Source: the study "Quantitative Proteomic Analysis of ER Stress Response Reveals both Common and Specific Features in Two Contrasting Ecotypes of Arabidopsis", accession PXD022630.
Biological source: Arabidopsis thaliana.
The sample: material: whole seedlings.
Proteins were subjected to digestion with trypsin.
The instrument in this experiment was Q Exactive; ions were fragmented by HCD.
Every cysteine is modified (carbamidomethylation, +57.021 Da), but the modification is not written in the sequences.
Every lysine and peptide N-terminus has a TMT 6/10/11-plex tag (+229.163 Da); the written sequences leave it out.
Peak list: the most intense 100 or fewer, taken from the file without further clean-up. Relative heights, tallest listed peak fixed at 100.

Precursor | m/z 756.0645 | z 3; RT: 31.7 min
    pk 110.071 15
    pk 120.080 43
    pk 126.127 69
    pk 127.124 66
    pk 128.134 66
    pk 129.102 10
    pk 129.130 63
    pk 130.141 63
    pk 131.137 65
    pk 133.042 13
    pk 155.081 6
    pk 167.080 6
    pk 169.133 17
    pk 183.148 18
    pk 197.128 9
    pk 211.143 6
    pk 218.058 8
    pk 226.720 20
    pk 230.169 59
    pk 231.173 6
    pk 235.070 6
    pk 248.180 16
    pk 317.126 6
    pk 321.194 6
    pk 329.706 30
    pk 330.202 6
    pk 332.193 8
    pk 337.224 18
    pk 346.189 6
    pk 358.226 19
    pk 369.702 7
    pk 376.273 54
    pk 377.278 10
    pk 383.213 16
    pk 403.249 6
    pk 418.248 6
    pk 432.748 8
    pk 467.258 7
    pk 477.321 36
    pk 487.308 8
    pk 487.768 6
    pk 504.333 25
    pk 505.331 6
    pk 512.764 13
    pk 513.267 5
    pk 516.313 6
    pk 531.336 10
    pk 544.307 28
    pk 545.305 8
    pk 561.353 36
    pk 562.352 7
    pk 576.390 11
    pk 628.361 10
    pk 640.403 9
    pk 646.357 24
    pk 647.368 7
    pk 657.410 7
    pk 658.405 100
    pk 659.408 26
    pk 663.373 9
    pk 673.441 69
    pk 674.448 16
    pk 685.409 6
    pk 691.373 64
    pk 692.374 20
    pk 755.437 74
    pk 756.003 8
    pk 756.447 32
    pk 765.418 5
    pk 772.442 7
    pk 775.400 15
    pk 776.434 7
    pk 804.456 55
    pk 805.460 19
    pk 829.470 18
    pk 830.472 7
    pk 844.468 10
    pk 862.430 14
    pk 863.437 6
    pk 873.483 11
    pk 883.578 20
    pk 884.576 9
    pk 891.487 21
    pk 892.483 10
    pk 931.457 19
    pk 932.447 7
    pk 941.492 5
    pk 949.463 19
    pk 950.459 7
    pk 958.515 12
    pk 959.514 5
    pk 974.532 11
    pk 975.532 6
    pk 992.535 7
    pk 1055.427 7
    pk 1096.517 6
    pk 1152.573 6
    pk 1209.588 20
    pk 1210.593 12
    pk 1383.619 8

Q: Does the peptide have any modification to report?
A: None.

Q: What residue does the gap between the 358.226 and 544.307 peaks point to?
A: Between the peaks lies a gap of 186.081, matching tryptophan (W), for which the residue mass is 186.079.

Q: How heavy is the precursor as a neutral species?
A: A neutral mass of 2265.172 Da follows from (m/z − 1.00728) × 3.

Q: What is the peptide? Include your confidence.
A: QWFISTCGVEGNPGQK [90%]

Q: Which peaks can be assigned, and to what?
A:
imm(F) 120.080
tag reporter 126.127
tag reporter 127.124
tag reporter 128.134
tag reporter 129.130
tag reporter 130.141
tag reporter 131.137
imm(C(cam)) 133.042
int PG 155.081
int CG 218.058
cleaved tag 230.169
cleaved tag M+1 231.173
int CGV 317.126
y4-NH3++ 321.194
y4++ 329.706
y4++ M+1 330.202
b1 358.226
y1 376.273
y1 M+1 377.278
y2-NH3 487.308
y2 504.333
y2 M+1 505.331
a2 516.313
b2 544.307
b2 M+1 545.305
y3 561.353
y3 M+1 562.352
y4-H2O 640.403
y4 658.405
y4 M+1 659.408
a3 663.373
b3 691.373
b3 M+1 692.374
y5 772.442
b4 804.456
b4 M+1 805.460
y6 829.470
y6 M+1 830.472
b5-H2O 873.483
b5 891.487
b5 M+1 892.483
y7-NH3 941.492
y7 958.515
y7 M+1 959.514
b6-H2O 974.532
b6-H2O M+1 975.532
b6 992.535
b7 1152.573
b8 1209.588
b8 M+1 1210.593
Likely co-fragmented peptide: STIDESSFTGEPLPVTK (3+), giving b2 418.248, y2 477.321, b3 531.336, y3 576.390, b4 646.357, y4 673.441, b5 775.400, b6 862.430, y6 883.578, b7 949.463, b8 1096.517